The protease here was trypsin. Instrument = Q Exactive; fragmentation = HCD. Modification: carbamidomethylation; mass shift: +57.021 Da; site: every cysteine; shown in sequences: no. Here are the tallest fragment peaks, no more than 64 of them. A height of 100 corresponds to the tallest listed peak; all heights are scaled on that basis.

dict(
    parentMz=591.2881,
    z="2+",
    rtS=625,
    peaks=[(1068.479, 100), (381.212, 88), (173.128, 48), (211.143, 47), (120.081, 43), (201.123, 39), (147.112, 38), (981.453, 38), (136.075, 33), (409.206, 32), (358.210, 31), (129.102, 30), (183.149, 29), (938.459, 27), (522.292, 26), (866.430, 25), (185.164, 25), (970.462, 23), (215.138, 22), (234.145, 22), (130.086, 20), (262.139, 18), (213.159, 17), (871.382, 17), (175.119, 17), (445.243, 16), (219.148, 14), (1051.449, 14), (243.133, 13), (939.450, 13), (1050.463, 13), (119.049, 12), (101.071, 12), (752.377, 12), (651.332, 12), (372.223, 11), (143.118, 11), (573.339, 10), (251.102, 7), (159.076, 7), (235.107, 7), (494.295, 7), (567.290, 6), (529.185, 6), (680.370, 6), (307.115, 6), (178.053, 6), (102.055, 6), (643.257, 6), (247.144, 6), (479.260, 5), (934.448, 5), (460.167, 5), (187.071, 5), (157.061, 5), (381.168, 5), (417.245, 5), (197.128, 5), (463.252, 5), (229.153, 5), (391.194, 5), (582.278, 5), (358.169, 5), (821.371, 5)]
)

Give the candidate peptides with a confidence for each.
#1 ISDNTELFDK (high)

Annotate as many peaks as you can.
Imm-E = 102.055 | Imm-F = 120.081 | y1-18 = 129.102 | y1-17 = 130.086 | y1 = 147.112 | a2 = 173.128 | b2 = 201.123 | int(EL-28) = 215.138 | int(EL) = 243.133 | y2 = 262.139 | y3-18 = 391.194 | y3 = 409.206 | int(DNTE) = 460.167 | y4 = 522.292 | prec-18(2+) = 582.278 | b6-17 = 643.257 | y5 = 651.332 | y6 = 752.377 | y7 = 866.430 | y8 = 981.453 | y9-18 = 1050.463 | y9-17 = 1051.449 | y9 = 1068.479